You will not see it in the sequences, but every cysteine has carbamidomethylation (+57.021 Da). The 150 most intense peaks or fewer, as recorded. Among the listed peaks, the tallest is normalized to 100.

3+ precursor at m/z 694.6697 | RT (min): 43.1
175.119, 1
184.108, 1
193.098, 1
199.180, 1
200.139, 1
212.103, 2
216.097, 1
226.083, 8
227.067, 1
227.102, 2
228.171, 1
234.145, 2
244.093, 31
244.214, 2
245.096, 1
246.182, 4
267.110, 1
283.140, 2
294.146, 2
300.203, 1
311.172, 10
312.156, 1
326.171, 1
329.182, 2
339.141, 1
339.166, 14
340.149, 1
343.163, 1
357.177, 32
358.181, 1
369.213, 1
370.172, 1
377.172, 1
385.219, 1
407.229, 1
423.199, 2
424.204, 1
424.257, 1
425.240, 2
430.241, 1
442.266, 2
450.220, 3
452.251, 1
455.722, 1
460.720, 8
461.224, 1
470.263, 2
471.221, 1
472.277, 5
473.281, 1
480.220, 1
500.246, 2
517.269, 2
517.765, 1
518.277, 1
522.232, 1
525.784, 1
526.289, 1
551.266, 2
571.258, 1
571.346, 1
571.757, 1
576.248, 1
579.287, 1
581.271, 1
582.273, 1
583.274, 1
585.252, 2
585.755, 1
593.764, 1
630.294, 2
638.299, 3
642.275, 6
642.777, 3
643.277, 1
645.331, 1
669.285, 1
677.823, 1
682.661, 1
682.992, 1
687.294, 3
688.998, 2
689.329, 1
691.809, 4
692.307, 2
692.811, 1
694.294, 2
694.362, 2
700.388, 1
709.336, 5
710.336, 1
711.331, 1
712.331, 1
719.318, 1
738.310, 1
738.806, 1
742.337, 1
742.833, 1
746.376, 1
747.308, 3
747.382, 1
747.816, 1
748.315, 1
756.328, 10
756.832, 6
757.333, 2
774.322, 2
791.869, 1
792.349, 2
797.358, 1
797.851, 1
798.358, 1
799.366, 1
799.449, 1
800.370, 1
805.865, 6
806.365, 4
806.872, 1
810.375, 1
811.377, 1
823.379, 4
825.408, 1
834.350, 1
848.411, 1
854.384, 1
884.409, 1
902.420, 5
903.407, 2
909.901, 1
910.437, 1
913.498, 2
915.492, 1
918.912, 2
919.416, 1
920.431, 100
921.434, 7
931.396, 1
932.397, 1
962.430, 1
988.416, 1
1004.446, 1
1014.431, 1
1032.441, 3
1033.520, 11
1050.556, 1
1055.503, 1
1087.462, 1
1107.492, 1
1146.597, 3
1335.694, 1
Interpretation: RLDDSCPSTHNVEVPEVK
Estimated confidence: high
Mods: only the fixed ones | Formula: C86H140N26O32S | Mass error: +1.2 ppm | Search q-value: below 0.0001 | Residues whose order the peaks leave open: R1-D3, P7-S8, V17-K18
Peak labels: b_3-H2O²⁺ 184.11 | y_2-H2O 228.17 | y_2 246.18 | b_5²⁺ 294.15 | int. EVP 326.17 | int. NVE 343.16 | b_3 385.22 | int. PSTH 423.20 | int. PSTH M+1 424.20 | int. VEVP 425.24 | y_4 472.28 | y_4 M+1 473.28 | int. HNVE 480.22 | b_4 500.25 | y_9-NH3²⁺ 517.27 | y_9²⁺ 525.78 | y_9²⁺ M+1 526.29 | y_5 571.35 | b_10-H2O²⁺ 576.25 | b_10²⁺ 585.25 | b_10²⁺ M+1 585.76 | b_11²⁺ 642.28 | b_11²⁺ M+1 642.78 | b_11²⁺ M+2 643.28 | parent-NH3³⁺ 689.00 | parent-NH3³⁺ M+1 689.33 | b_12²⁺ 691.81 | b_12²⁺ M+1 692.31 | b_12²⁺ M+2 692.81 | y_6 700.39 | a_6 719.32 | b_6 747.31 | b_6 M+1 748.32 | b_13²⁺ 756.33 | b_13²⁺ M+1 756.83 | b_13²⁺ M+2 757.33 | b_14-NH3²⁺ 797.36 | y_7 799.45 | b_14²⁺ 805.87 | b_14²⁺ M+1 806.37 | b_14²⁺ M+2 806.87 | b_15²⁺ 854.38 | b_16-H2O²⁺ 909.90 | y_8 913.50 | b_16²⁺ 918.91 | b_16²⁺ M+1 919.42 | b_8 931.40 | b_8 M+1 932.40 | a_9 1004.45 | b_9-H2O 1014.43 | b_9 1032.44 | y_9 1050.56 | y_12 1335.69
Looks chimeric with: ENLLPNASTSESK [z=2] - y_2 234.15 | b_2 244.09 | b_3 357.18 | y_4 450.22 | b_4 470.26 | y_5 551.27 | y_6 638.30 | y_7 709.34 | y_8 823.38 | y_9 920.43 | y_10 1033.52 | y_11 1146.60

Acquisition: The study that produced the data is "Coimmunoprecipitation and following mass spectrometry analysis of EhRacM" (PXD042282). The sample is from Entamoeba histolytica HM-1:IMSS. Sample conditions: strain: HM-1:IMSS; material: trophozoites; genotype: HA-EhRacM overexpression; treatment: DSP crosslinking; medium: BIS medium; extract: anti-HA co-immunoprecipitation eluate. Digestion of the proteins employed trypsin. MS instrument: Orbitrap Fusion Lumos.